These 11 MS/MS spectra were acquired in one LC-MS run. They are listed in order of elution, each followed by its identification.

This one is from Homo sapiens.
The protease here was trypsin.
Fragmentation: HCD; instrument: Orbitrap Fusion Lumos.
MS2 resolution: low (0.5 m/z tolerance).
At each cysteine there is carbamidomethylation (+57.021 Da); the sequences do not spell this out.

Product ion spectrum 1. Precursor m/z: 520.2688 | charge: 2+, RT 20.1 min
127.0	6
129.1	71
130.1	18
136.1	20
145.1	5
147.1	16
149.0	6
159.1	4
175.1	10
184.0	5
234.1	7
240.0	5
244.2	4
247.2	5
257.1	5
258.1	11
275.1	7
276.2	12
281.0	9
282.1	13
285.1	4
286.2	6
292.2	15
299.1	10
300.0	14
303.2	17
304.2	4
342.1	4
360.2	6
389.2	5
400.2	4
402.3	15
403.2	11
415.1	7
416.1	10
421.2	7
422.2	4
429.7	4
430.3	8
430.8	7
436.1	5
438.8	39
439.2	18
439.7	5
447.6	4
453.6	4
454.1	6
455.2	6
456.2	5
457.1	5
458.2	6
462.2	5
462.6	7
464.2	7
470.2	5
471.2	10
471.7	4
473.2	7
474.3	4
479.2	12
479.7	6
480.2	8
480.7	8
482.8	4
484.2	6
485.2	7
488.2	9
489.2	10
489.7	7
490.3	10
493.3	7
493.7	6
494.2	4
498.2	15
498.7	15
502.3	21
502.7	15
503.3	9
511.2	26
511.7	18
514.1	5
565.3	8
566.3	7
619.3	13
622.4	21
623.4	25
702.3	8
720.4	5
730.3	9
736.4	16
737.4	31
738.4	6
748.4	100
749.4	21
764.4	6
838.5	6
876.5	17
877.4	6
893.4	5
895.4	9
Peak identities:
y1	147.1
y2	276.2
y3	389.2
y4	490.3
y5	619.3
y6	748.4
y7	876.5
y7++	438.8
b2	292.2
b3	421.2
b6	764.4
b7	893.4
y1-H2O	129.1
y2-H2O	258.1
y6-H2O	730.3
b2-NH3	275.1
a6	736.4
parent-H2O++	511.2
y6 13C	749.4
y7 13C	877.4
Peptide candidates:
#1 YKEETIEK [probable]
Mods: none
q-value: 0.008
Protein's organism: Homo sapiens
Precursor neutral mass: 1038.523 Da
Stretches of unproven order: none

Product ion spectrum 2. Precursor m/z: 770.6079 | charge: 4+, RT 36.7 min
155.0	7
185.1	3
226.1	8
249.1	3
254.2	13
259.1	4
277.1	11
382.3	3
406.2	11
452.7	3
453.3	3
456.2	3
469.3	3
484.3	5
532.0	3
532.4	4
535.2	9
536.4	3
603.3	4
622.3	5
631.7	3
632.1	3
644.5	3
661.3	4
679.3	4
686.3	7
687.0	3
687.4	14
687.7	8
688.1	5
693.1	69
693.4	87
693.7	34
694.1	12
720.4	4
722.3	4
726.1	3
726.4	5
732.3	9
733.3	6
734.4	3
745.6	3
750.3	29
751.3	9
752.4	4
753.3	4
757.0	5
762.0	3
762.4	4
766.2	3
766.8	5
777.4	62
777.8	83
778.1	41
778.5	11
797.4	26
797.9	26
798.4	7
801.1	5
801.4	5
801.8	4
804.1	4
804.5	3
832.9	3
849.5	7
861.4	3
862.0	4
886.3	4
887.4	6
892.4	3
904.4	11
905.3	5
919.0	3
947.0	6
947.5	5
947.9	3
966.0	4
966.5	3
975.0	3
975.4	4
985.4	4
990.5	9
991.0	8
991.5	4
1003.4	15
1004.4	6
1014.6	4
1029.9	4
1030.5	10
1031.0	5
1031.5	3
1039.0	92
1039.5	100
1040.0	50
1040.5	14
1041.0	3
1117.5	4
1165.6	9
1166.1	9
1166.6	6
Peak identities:
y6	686.3
y15++	797.4
y16++	832.9
y19++	947.0
y20++	990.5
y21++	1039.0
y21+++	693.4
y24++	1166.1
y24+++	777.8
b2	277.1
b3	406.2
b4	535.2
b5	622.3
b6	679.3
b7	750.3
b9	904.4
b10	1003.4
b7-H2O	732.3
b10-H2O	985.4
a2	249.1
y21-NH3++ or y21-H2O++	1030.5
b4 13C	536.4
b7-H2O 13C	733.3
b7 13C	751.3
b9 13C	905.3
b10 13C	1004.4
Peptide candidates:
#1 M(ox)EEESGAPGVPSGNGAPGPKGEGERPAQNEK [confident]
Mods: oxidation on M1
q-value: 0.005
Protein's organism: Homo sapiens
Precursor neutral mass: 3078.402 Da
Stretches of unproven order: M1-E2, P8-G9, G13-G15, P17-R25, P26-K31

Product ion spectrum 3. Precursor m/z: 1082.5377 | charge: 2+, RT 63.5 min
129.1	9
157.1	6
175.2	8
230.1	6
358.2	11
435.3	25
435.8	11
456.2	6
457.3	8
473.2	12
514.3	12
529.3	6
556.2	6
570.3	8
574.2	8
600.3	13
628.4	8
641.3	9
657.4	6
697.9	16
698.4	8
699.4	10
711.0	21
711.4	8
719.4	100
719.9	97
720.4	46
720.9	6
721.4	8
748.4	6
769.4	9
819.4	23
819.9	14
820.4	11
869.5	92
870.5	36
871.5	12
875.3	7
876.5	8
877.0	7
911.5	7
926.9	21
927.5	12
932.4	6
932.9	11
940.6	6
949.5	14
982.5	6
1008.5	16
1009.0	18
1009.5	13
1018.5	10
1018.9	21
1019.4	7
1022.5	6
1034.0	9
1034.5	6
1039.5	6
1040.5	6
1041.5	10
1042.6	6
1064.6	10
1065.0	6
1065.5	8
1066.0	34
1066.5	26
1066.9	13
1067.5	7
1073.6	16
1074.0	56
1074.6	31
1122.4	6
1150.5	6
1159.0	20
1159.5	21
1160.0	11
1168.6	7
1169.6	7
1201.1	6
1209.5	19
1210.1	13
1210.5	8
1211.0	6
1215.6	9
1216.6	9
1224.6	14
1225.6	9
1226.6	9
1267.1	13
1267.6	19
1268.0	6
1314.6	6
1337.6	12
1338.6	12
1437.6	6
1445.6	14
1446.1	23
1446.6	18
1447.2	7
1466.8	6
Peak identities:
y4	457.3
y5	570.3
y8	949.5
y9	1064.6
y10	1224.6
y11	1337.6
y17++	982.5
b5	529.3
b6	600.3
b9	940.6
b11	1215.6
y1-H2O	129.1
a13	1437.6
y6 or b7	699.4
parent-H2O++	1073.6
b11 13C	1216.6
y10 13C	1225.6
y11 13C	1338.6
Peptide candidates:
#1 EAAQEAVKLCDSYEIRPGK [probable]
Mods: only the fixed ones
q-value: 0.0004
Protein's organism: Homo sapiens
Precursor neutral mass: 2163.061 Da
Stretches of unproven order: E1-A2, A3-E5, V7-K8, S12-E14, R16-K19

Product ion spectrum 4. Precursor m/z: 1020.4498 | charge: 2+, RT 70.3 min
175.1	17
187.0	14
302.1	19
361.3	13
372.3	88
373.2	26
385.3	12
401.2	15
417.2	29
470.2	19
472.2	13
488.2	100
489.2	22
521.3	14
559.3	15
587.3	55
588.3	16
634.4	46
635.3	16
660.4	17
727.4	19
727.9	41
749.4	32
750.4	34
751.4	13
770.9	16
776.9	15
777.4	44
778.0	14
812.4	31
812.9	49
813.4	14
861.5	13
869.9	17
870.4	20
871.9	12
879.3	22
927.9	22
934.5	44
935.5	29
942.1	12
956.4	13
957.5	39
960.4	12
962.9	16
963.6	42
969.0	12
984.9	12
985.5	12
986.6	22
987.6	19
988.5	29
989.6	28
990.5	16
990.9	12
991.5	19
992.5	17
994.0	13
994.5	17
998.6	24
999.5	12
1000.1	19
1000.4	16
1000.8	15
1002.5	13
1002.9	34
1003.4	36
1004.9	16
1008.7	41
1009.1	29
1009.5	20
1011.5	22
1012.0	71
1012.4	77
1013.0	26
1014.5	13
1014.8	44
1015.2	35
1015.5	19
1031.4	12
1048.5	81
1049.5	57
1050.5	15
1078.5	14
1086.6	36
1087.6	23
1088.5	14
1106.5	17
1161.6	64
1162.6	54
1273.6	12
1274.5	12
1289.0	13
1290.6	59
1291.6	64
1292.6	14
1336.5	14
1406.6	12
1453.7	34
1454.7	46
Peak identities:
y1	175.1
y3	361.3
y4	521.3
y5	634.4
y6	749.4
y8	934.5
y9	1048.5
y10	1161.6
y11	1290.6
y12	1453.7
y12++	727.4
y13++	776.9
y14++	812.4
y15++	869.9
y17++	962.9
b2	187.0
b3	302.1
b4	417.2
b5	488.2
b6	587.3
b7	750.4
b8	879.3
b10	1106.5
b12	1291.6
b13	1406.6
b5-H2O	470.2
b12-H2O	1273.6
a6	559.3
a10	1078.5
parent-H2O++	1011.5
b5 13C	489.2
b6 13C	588.3
y5 13C	635.3
b7 13C	751.4
y8 13C	935.5
y9 13C	1049.5
y10 13C	1162.6
b12 13C	1292.6
Peptide candidates:
#1 DADDAVYELNGKDLCGER [confident]
Mods: only the fixed ones
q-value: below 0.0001
Protein's organism: Homo sapiens
Precursor neutral mass: 2038.885 Da
Stretches of unproven order: G11-K12, G16-E17

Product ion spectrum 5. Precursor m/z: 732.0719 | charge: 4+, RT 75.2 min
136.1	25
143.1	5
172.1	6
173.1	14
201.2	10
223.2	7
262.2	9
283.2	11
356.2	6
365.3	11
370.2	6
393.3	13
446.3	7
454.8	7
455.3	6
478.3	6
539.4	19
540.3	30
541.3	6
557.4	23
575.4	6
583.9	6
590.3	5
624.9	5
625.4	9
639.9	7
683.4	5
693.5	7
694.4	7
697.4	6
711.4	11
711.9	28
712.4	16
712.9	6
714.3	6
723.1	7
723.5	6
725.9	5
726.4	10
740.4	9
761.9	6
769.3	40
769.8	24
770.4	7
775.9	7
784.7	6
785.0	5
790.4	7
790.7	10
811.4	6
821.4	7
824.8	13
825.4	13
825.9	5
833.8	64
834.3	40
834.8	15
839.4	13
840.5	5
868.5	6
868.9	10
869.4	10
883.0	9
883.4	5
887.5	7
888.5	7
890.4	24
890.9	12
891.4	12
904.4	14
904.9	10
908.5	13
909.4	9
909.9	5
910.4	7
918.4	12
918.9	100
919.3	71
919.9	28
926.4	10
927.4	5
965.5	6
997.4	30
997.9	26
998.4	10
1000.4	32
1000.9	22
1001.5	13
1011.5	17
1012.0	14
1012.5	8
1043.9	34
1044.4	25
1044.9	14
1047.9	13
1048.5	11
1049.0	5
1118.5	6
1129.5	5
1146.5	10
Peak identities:
y2	262.2
y4	478.3
y5	625.4
y6	740.4
y7	868.5
y9	1118.5
y12++	711.9
y13++	769.3
y14++	833.8
y15++	890.4
y16++	918.9
y17++	1000.4
y18++	1043.9
b5	557.4
b7	711.4
b8	839.4
b9	926.4
b11	1146.5
b17++	904.4
b4-NH3	393.3
b5-NH3	540.3
b8-H2O	821.4
b9-H2O	908.5
b11-NH3	1129.5
b16++ or y14-H2O++	824.8
immonium Y	136.1
b5-NH3 13C	541.3
b8 13C	840.5
b9 13C	927.4
Peptide candidates:
#1 QPAIM(ox)PGQSYGLEDGSCSYKDFSESR [confident]
Mods: oxidation on M5
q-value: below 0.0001
Protein's organism: Homo sapiens
Precursor neutral mass: 2924.258 Da
Stretches of unproven order: Q1-M5, P6-G7, G15-C17, S18-Y19, S23-E24, S25-R26

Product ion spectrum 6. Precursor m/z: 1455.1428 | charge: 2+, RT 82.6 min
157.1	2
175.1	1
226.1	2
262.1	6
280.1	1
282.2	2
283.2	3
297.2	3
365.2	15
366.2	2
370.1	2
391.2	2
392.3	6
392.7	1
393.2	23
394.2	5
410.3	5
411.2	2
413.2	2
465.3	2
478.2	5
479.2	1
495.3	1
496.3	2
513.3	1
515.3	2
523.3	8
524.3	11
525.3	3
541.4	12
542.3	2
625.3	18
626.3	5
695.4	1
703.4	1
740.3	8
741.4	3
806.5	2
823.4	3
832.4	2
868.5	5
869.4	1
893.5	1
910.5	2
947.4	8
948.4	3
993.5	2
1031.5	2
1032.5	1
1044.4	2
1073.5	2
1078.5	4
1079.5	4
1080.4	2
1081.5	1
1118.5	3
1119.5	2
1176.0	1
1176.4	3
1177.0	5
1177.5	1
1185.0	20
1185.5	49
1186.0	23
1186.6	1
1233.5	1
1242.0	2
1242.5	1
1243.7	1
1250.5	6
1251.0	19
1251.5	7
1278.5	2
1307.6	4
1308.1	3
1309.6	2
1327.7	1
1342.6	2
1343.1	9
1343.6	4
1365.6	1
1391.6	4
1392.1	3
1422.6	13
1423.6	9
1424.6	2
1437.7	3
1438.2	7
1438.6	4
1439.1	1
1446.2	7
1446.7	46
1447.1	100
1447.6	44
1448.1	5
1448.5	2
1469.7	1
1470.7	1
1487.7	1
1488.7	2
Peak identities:
y2	262.1
y4	478.2
y5	625.3
y6	740.3
y7	868.5
y9	1118.5
y10	1278.5
y12	1422.6
y21++	1185.5
y22++	1250.5
y24++	1343.1
b3	297.2
b4	410.3
b5	541.4
b8	823.4
b10	1073.5
y1-H2O	157.1
b4-H2O	392.3
b4-NH3	393.2
b5-H2O	523.3
b5-NH3	524.3
parent-H2O++	1446.2
b4-NH3 13C	394.2
b4 13C	411.2
y4 13C	479.2
b5-NH3 13C	525.3
b5 13C	542.3
y5 13C	626.3
y6 13C	741.4
y7 13C	869.4
y9 13C	1119.5
y12 13C	1423.6
Peptide candidates:
#1 QPAIMPGQSYGLEDGSCSYKDFSESR [confident]
Mods: only the fixed ones
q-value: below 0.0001
Protein's organism: Homo sapiens
Precursor neutral mass: 2908.271 Da
Stretches of unproven order: Q1-P2, P6-Q8, S9-Y10, G11-D14, G15-S16, S18-Y19, S23-E24, S25-R26

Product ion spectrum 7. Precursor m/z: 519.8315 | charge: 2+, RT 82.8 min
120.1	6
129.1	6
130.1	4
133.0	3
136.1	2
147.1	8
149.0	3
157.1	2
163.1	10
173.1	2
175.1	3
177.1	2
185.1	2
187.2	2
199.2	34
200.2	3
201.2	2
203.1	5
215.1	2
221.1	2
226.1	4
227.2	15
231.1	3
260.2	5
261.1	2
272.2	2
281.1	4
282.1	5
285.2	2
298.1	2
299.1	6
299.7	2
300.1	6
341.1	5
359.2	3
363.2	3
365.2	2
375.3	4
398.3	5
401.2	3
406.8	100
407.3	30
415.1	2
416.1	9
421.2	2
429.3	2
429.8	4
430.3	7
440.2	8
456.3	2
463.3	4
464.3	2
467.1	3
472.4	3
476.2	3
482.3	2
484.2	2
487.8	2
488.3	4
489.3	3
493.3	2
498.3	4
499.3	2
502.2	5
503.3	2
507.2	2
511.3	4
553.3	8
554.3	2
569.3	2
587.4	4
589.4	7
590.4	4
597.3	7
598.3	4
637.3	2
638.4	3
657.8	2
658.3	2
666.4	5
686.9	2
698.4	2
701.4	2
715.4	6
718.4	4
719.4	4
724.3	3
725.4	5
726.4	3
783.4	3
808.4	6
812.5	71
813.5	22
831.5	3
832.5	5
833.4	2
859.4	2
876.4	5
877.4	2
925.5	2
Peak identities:
y1	147.1
y2	260.2
y4	472.4
y5	587.4
y6	715.4
y7	812.5
y7++	406.8
y8	925.5
b2	227.2
b6	666.4
y1-H2O	129.1
a2	199.2
y7 13C	813.5
Peptide candidates:
#1 ILPQDVILK [confident]
Mods: none
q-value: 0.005
Protein's organism: Homo sapiens
Precursor neutral mass: 1037.648 Da
Stretches of unproven order: none

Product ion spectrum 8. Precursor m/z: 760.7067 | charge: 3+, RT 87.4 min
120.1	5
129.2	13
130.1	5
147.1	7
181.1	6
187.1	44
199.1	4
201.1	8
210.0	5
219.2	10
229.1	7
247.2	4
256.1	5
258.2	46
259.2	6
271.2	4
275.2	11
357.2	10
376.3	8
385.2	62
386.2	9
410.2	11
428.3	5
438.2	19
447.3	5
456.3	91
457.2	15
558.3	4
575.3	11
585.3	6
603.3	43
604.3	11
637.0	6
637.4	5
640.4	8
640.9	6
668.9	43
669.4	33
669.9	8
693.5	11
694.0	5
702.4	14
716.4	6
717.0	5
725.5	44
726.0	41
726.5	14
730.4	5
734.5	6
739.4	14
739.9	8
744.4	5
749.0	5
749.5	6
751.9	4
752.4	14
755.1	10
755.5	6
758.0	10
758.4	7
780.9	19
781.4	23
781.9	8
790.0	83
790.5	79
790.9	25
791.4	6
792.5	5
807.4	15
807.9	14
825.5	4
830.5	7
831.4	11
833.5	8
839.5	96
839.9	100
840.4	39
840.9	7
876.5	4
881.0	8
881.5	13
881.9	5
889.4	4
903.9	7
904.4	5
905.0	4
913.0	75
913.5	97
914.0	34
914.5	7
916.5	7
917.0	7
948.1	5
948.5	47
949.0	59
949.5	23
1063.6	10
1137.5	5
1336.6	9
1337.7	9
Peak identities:
y1	147.1
y2	275.2
y6	734.5
y7	833.5
y9	1063.6
y11++	640.4
y12	1336.6
y12++	668.9
y13++	725.5
y14++	790.0
y15++	839.9
y16++	913.0
y17++	949.0
b2	199.1
b3	256.1
b4	385.2
b5	456.3
b6	603.3
b7	702.4
b8	831.4
y1-H2O	129.2
y14-H2O++	780.9
b2-H2O	181.1
b5-H2O	438.2
b6-H2O	585.3
a4	357.2
a5	428.3
a6	575.3
a9	916.5
parent-H2O+++	755.1
immonium F	120.1
b4 13C	386.2
b5 13C	457.2
b6 13C	604.3
y12 13C	1337.7
Peptide candidates:
#1 (pyro)-QSGEAFVELGSEDDVKM(ox)ALKK [confident]
Mods: cyclisation to pyroglutamate on the N-terminus and oxidation on M17
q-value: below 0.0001
Protein's organism: Homo sapiens
Precursor neutral mass: 2279.098 Da
Stretches of unproven order: Q1-S2, S11-E12, K16-L19

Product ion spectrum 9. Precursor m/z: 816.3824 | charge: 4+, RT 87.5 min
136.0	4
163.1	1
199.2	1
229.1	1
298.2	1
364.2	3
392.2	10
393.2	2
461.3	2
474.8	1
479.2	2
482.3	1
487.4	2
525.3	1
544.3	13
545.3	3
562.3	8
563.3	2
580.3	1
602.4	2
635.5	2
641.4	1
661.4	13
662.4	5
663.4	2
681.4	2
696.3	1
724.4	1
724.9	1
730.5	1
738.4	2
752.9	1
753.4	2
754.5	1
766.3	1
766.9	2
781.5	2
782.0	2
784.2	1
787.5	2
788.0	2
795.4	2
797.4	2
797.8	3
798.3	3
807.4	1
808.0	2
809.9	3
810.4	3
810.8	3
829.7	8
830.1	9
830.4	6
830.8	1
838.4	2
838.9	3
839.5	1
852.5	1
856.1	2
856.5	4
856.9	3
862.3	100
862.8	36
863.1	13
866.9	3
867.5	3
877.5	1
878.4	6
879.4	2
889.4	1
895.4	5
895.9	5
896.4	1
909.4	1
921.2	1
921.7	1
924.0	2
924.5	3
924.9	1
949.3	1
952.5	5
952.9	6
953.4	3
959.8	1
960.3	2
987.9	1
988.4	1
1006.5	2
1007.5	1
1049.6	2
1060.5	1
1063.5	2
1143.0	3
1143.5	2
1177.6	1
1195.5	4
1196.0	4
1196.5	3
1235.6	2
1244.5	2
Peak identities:
y16++	781.5
y17++	809.9
y18++	838.4
y19++	866.9
y21++	924.0
y28++	1195.5
y30+++	862.3
b3	392.2
b4	479.2
b4-H2O	461.3
b5-H2O	562.3
b6-H2O	661.4
a3	364.2
y29+++ or y18-NH3++	830.1
immonium Y	136.0
b3 13C	393.2
b5-H2O 13C	563.3
b6-H2O 13C	662.4
Peptide candidates:
#1 (ac)-ADYSTVPPPSSGSAGGGGGGGGGGGVNDAFKDALQR [confident]
Mods: acetylation on the N-terminus
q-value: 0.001
Protein's organism: Homo sapiens
Precursor neutral mass: 3261.500 Da
Stretches of unproven order: A1-Y3, T5-V6, P9-G15, G21-R36

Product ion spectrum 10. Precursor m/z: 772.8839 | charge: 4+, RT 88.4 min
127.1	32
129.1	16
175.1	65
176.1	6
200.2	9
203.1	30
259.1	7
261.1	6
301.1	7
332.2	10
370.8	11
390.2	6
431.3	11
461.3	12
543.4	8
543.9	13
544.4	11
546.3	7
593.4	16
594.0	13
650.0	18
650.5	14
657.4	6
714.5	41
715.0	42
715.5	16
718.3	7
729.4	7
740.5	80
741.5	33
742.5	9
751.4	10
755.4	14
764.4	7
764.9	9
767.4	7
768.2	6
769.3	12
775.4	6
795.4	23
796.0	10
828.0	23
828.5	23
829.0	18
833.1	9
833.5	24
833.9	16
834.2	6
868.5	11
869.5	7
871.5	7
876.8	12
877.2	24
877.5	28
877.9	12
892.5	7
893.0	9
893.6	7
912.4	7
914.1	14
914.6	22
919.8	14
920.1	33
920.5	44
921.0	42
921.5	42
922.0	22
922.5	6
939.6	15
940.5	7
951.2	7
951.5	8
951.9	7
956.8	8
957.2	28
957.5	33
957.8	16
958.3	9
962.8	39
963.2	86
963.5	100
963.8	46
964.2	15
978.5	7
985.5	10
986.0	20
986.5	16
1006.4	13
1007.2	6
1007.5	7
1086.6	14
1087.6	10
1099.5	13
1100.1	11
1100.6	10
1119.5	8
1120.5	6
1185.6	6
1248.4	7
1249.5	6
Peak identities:
y1	175.1
y3	431.3
y4	546.3
y6	740.5
y6++	370.8
y7	868.5
y8	939.6
y9	1086.6
y9++	543.9
y10	1185.6
y10++	593.4
y11++	650.0
y12++	714.5
y14++	828.0
y15++	892.5
y16++	921.0
y17++	986.0
y19++	1099.5
y21+++	795.4
y24+++	920.1
y25+++	963.2
b2	203.1
b3	332.2
b4	461.3
b9	1006.4
b10	1119.5
b11	1248.4
y6 13C	741.5
y7 13C	869.5
y8 13C	940.5
y9 13C	1087.6
b10 13C	1120.5
b11 13C	1249.5
Peptide candidates:
#1 AMEEMNGKDLEGENIEIVFAKPPDQKR [confident]
Mods: none
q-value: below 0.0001
Protein's organism: Homo sapiens
Precursor neutral mass: 3087.506 Da
Stretches of unproven order: A1-M2, M5-N6, G7-K8, N14-I15, Q25-K26

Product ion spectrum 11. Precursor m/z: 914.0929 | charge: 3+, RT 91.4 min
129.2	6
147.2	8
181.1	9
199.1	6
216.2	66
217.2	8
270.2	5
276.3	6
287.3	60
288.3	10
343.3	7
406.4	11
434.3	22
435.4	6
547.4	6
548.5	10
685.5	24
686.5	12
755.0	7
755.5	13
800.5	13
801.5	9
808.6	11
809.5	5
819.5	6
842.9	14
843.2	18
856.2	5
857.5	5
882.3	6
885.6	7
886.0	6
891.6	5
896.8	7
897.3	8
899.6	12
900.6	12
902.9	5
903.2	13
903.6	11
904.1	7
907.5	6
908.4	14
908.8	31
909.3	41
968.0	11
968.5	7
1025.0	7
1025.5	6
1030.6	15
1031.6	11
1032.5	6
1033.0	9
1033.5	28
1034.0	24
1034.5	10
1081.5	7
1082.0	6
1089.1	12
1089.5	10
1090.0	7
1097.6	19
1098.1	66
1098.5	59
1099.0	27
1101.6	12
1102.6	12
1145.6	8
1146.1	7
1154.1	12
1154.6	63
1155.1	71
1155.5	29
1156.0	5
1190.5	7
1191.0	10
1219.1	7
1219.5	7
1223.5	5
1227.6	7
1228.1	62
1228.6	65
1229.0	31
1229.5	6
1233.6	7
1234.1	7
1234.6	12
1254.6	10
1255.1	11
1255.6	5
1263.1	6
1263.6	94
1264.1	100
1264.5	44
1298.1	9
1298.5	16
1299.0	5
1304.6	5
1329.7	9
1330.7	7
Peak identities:
y1	147.2
y4	548.5
y5	685.5
y5++	343.3
y6	800.5
y7	899.6
y8	1030.6
y9	1101.6
y15++	903.2
y17++	1033.0
y19++	1154.1
y20++	1227.6
y21++	1263.1
b2	216.2
b3	287.3
b4	434.3
b5	547.4
b13++	755.0
b15++	856.2
b21++	1233.6
y1-H2O	129.2
b2-NH3	199.1
b3-NH3	270.2
parent-H2O+++	908.4
b4 13C	435.4
y5 13C	686.5
y8 13C	1031.6
Peptide candidates:
#1 SQAFIEMETREDAMAMVDHCLKK [confident]
Mods: only the fixed ones
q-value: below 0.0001
Protein's organism: Homo sapiens
Precursor neutral mass: 2739.257 Da
Stretches of unproven order: S1-Q2, M7-E8, T9-A13, C20-L21